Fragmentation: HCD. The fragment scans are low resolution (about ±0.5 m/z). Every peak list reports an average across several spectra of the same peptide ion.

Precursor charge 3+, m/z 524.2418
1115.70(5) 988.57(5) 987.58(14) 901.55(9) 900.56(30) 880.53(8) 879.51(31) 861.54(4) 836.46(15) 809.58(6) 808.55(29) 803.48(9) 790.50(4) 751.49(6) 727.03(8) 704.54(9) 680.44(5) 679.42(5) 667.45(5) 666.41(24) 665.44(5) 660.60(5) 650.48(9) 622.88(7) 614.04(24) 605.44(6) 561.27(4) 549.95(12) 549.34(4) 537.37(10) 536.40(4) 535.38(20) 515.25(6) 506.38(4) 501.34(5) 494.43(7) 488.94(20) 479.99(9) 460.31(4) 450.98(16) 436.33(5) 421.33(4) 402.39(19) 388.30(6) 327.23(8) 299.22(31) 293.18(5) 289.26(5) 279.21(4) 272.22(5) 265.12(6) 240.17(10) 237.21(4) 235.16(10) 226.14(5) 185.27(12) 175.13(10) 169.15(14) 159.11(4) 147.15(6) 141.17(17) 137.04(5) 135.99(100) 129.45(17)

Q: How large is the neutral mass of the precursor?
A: It is 1569.704 Da, since (m/z − 1.00728) × 3 gives that value.

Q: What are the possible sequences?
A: YYEQSPHMFVNR
Confidence: secure, 99%
Also possible: n/a

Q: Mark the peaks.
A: 175.13 (y1 +R); 289.26 (y2 +N); 388.30 (y3 +V); 535.38 (y4 +F); 666.41 (y5 +M); 803.48 (y6 +H); 402.39 (y6²⁺); 900.56 (y7 +P); 450.98 (y7²⁺); 987.58 (y8 +S); 494.43 (y8²⁺); 1115.70 (y9 +Q); 622.88 (y10²⁺ +E); 704.54 (y11²⁺ +Y); 327.23 (b2 +YY); 272.22 (y2-NH3); 549.34 (y9-H2O²⁺); 614.04 (y10-H2O²⁺); 299.22 (a2); 135.99 (Imm-Y); 536.40 (y4 13C); 667.45 (y5 13C); 901.55 (y7 13C); 988.57 (y8 13C)